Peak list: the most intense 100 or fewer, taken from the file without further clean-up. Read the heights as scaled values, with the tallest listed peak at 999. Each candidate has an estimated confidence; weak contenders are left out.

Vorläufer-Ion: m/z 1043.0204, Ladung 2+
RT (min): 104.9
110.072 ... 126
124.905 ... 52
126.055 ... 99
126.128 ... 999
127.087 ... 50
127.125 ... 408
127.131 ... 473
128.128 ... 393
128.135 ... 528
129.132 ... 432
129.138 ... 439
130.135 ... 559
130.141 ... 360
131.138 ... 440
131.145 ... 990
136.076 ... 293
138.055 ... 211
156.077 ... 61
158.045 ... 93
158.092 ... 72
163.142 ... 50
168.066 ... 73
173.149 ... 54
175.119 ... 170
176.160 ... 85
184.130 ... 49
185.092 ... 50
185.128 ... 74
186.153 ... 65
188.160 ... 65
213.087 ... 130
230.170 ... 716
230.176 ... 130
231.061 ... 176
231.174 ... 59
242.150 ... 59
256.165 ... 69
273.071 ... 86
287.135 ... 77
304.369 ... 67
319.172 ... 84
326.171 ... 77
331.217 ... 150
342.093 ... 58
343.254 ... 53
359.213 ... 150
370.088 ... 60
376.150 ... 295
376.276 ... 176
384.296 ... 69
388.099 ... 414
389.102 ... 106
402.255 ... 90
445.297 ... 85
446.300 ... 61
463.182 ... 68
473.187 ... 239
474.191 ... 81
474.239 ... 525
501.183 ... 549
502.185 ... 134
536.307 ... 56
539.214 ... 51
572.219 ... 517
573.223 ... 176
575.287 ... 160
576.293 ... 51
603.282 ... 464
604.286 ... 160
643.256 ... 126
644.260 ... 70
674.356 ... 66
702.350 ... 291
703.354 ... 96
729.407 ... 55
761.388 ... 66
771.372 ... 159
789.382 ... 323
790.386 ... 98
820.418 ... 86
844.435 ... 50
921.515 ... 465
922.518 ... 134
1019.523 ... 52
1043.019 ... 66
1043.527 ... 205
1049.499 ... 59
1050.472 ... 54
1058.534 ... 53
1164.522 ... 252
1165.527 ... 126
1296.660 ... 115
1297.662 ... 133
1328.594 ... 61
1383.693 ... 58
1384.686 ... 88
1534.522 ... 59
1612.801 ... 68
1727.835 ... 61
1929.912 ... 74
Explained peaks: tag reporter at 126.128, tag reporter at 127.125, tag reporter at 127.131, tag reporter at 128.128, tag reporter at 128.135, tag reporter at 129.132, tag reporter at 129.138, tag reporter at 130.135, tag reporter at 130.141, tag reporter at 131.138, tag reporter at 131.145, imm(Y) at 136.076, y(1)-NH3 at 158.092, y(1) at 175.119, tag ion at 230.170, tag ion isotope at 231.174, y(3) at 319.172, a(1) at 331.217, b(1) at 359.213, PYD internal at 376.150, SPYD internal at 463.182, b(2) at 474.239, PYDY internal at 539.214, a(3) at 575.287, a(3) isotope at 576.293, b(3) at 603.282, b(3) isotope at 604.286, a(4) at 674.356, b(4) at 702.350, b(4) isotope at 703.354, a(5) at 761.388, b(5)-H2O at 771.372, b(5) at 789.382, b(5) isotope at 790.386, y(8) at 921.515, y(8) isotope at 922.518, y(9)-NH3 at 1019.523, prec^2 at 1043.019, b(7) at 1049.499, b(8) at 1164.522, b(8) isotope at 1165.527, y(11) at 1296.660, y(11) isotope at 1297.662, y(12) at 1383.693, y(12) isotope at 1384.686
ID: (tmt)-EDEVSPYDYVLQVSGR
Confidence in the match: very strong
Mods: a TMT 6/10/11-plex tag on the N-terminus
Elemental formula: C89[13C]4H142N21[15N]O32
Calculated mass: 2084.0265 Da
Organism: Homo sapiens
Stretches of unproven order: P6-Y7, Y9-V13, S14-G15

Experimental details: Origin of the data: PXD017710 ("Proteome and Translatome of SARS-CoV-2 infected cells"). The sample was taken from Homo sapiens. The sample: run type: fraction series; material: cells; fraction: 2. For digestion, trypsin was used. Note that the data were acquired on Q Exactive HF with HCD fragmentation.